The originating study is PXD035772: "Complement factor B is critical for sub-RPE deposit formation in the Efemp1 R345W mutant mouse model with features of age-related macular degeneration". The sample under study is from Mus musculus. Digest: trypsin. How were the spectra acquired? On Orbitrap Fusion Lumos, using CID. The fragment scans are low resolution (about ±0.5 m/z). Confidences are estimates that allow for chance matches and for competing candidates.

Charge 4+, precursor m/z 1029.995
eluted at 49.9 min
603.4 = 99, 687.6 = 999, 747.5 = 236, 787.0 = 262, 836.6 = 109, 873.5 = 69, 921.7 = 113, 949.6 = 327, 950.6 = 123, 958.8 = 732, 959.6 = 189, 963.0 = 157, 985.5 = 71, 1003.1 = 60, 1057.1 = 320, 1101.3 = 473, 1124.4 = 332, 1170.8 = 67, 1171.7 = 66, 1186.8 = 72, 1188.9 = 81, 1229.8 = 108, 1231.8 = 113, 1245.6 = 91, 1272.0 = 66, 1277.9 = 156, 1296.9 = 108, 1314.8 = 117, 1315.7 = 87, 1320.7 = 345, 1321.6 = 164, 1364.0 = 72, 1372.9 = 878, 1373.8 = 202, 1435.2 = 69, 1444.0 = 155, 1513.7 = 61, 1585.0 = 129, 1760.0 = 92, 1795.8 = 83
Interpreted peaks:
603.4  y4
747.5  y6
1373.8  y12
687.6  y12^2+
873.5  y16^2+
787.0  y22^3+
1444.0  y28^2+
963.0  y28^3+
1585.0  y31^2+
1057.1  y31^3+
1245.6  y37^3+
1277.9  y38^3+
836.6  b7
949.6  b8
1231.8  b11
1760.0  b17
1101.3  b21^2+
1186.8  b23^2+
1372.9  b27^2+
1124.4  b33^3+
1364.0  b27-H2O^2+
921.7  a8 or y17-H2O^2+
1188.9  y35^3+ or y10
950.6  b8 iso1
Call: [TMT6plex]-GPP[Oxidation]GPQGLPGQP[Oxidation]GTAGEP[Oxidation]GRDGNP[Oxidation]GSDGQP[Oxidation]GRDGSP[Oxidation]GGK[TMT6plex]
Conf.: 0.25
Also possible: something else, probability 0.75